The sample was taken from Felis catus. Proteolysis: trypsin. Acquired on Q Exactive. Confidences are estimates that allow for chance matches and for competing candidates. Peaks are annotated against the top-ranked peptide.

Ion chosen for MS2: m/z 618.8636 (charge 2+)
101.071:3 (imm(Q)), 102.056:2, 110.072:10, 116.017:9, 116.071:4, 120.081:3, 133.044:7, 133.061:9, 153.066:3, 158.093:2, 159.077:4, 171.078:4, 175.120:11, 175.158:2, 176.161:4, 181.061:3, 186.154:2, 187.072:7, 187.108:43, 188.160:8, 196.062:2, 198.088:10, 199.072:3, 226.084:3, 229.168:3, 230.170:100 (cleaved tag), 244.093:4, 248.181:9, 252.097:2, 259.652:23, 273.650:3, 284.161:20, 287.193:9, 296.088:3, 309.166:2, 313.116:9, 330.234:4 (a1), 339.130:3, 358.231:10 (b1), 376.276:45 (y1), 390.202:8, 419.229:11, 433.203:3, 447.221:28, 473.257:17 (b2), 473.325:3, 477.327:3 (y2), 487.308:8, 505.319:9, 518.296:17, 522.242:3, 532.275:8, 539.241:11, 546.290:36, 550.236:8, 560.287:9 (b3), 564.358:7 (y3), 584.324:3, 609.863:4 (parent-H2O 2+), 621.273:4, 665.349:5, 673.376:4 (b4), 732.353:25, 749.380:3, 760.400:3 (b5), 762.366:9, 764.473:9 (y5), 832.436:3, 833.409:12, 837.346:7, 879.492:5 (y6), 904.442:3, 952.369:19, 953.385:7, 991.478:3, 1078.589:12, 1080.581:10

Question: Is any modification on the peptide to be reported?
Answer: Yes, the peptide carries a TMT 6/10/11-plex tag on the N-terminus and a TMT 6/10/11-plex tag on K7.

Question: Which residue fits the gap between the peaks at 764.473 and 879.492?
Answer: Delta = 115.019; match: aspartate (D) (residue mass 115.027).

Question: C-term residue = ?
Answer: That is lysine (K).

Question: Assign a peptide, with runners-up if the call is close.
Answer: (tmt)-QDSISTK(tmt) [98%]

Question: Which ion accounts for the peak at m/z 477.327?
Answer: The signal at m/z 477.327 is annotated y2: the last 2 residues (TK), charge 1+.

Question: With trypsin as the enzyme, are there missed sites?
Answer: The peptide contains none.

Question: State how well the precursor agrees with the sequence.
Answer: That is an error of -0.1 ppm, since the calculated m/z is 618.8636.